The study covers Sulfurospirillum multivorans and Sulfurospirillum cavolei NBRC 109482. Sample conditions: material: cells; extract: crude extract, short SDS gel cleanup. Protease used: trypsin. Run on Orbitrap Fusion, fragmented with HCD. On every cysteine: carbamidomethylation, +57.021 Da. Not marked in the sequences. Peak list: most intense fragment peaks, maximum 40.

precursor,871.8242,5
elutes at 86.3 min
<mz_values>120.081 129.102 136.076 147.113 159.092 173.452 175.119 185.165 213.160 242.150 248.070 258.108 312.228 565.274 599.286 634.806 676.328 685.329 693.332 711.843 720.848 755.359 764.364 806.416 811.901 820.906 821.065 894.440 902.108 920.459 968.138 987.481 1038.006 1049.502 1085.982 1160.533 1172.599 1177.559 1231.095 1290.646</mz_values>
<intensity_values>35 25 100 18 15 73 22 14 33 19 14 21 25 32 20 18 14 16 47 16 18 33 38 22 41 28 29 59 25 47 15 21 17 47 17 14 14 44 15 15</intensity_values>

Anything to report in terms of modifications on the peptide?
No modifications to list.

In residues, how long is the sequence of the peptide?
Its length is 36 residues.

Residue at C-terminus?
The residue is arginine (R).

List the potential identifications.
FDRDVAHVQEATASLFWTKEEIEQAYLQENLQNFER
Confidence in the match: very high

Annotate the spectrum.
y1 +R	175.119
y4 +NFE	565.274
y5 +Q	693.332
y6 +L	806.416
y7 +N	920.459
y8 +E	1049.502
y9 +Q	1177.559
y10 +L	1290.646
b10(2+)	599.286
b11(2+) +A	634.806
b12(2+) +T	685.329
b13(2+) +A	720.848
b14(2+) +S	764.364
b15(2+) +L	820.906
b16(2+) +F	894.440
b17(2+) +W	987.481
b18(2+) +T	1038.006
b21(2+) +KEE	1231.095
b21(3+)	821.065
b25(3+)	968.138
y9-NH3	1160.533
b12-H2O(2+)	676.328
b13-H2O(2+)	711.843
b14-H2O(2+)	755.359
b15-H2O(2+)	811.901
internal LQ	242.150
internal QE	258.108
imm. F	120.081
imm. Y	136.076
imm. W	159.092

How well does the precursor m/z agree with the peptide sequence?
theoretical_mz=871.8259; error=-1.9 ppm.

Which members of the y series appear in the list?
y1, y4, y5, y6, y7, y8, y9 and y10.

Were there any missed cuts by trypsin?
Count: 2. Location: after R3 and K19.

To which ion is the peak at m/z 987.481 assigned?
The ion at m/z 987.481 is b17(2+), corresponding to the first 17 residues (FDRDVAHVQEATASLFW), charge 2+.